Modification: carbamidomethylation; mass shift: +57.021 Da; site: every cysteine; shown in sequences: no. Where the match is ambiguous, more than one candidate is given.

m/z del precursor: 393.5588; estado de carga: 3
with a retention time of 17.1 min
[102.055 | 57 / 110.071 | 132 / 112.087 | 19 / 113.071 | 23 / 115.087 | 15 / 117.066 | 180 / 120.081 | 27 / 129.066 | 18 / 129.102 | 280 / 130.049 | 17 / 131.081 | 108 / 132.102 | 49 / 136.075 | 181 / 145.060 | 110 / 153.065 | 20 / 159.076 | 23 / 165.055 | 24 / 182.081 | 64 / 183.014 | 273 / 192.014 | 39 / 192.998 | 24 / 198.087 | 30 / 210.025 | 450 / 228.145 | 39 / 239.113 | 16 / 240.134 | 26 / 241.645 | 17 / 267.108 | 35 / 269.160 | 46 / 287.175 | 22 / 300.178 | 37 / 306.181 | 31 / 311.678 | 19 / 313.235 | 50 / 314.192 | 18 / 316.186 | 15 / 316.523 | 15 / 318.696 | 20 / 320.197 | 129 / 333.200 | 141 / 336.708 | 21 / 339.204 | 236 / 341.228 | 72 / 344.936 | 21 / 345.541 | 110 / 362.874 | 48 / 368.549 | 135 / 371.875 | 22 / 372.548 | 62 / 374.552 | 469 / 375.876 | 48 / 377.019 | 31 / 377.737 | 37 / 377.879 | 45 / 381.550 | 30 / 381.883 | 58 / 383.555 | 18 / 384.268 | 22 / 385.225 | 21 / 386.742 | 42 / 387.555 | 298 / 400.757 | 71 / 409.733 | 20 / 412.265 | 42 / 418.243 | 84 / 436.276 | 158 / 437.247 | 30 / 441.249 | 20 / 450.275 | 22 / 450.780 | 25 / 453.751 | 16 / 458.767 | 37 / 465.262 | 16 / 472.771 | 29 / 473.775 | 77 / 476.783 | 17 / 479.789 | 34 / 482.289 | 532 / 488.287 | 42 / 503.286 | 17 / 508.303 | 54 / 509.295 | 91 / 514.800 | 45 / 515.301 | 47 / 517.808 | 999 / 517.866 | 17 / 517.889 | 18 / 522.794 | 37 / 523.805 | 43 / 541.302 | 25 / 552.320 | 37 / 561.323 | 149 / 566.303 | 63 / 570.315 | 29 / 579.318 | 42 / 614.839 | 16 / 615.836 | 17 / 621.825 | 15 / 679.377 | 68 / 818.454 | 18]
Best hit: GSAKRIERVY
Reliability: 0.99
Molecular formula: C51H87N17O15; Precursor error: -1.9 ppm; Source protein: Ryanodine receptor 2 (RYR2, Q92736); Position in protein: 4140-4149; Species: Homo sapiens; Stretches of unproven order: I6-E7, R8-V9
Fragment ions: 102.055 = immonium E | 112.087 = immonium R-NH3 | 117.066 = a2 | 136.075 = immonium Y | 145.060 = b2 | 182.081 = y1 | 198.087 = b3-H2O | 241.645 = b5-H2O++ | 345.541 = y8+++ | 374.552 = y9+++ | 387.555 = prec-H2O+++ | 409.733 = y6-NH3++ | 418.243 = y6++ | 437.247 = y3 | 441.249 = b8-NH3++ | 473.775 = y7-NH3++ | 482.289 = y7++ | 509.295 = y8-NH3++ | 517.808 = y8++ | 552.320 = y9-H2O++ | 561.323 = y9++ | 679.377 = y5 | 818.454 = y6-NH3

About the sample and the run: The sample was obtained from Homo sapiens. Conditions of this sample: material: prefrontal cortex, sarkosyl-insoluble filament extract; clinical group: FTLD-TDP type C; extract: sarkosyl-insoluble, chymotrypsin digest; fraction: 2. Proteins were proteolysed with chymotrypsin. Instrument used: Q Exactive Plus. Fragmentation used: HCD.